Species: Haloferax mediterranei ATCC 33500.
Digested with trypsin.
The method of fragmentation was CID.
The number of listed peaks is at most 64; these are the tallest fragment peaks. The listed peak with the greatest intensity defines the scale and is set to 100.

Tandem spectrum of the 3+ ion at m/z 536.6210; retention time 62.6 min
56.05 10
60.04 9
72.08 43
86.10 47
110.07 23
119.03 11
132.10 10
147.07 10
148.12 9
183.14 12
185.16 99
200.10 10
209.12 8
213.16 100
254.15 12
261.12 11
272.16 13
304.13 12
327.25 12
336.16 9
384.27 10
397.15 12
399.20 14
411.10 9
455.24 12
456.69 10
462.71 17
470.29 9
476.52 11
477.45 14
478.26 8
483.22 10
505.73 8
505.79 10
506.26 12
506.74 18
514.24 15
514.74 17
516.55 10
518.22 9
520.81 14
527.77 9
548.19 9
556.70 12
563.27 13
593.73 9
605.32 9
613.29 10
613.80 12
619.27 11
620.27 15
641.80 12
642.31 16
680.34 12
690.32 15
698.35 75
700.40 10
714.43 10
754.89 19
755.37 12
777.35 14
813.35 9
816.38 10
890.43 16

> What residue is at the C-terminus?
Lysine (K).

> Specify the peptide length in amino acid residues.
15 residues long.

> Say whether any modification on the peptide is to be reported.
Negative.

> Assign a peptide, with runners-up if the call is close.
VLLGTYALSAGYHDK
Match probability: 0.99
Also possible: none

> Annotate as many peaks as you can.
72.08 -> imm V, 86.10 -> imm L/I, 110.07 -> imm H, 185.16 -> a_2+, 200.10 -> y_3++, 213.16 -> b_2+, 399.20 -> y_3+, 613.29 -> y_11++, 619.27 -> y_5+, 641.80 -> y_12++, 642.31 -> y_12++ isotope, 690.32 -> y_6+, 698.35 -> y_13++, 700.40 -> b_7-H2O+, 754.89 -> y_14++, 777.35 -> y_7+, 890.43 -> y_8+

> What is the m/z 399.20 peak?
m/z 399.20 is y_3+: the last 3 residues (HDK), charge 1+.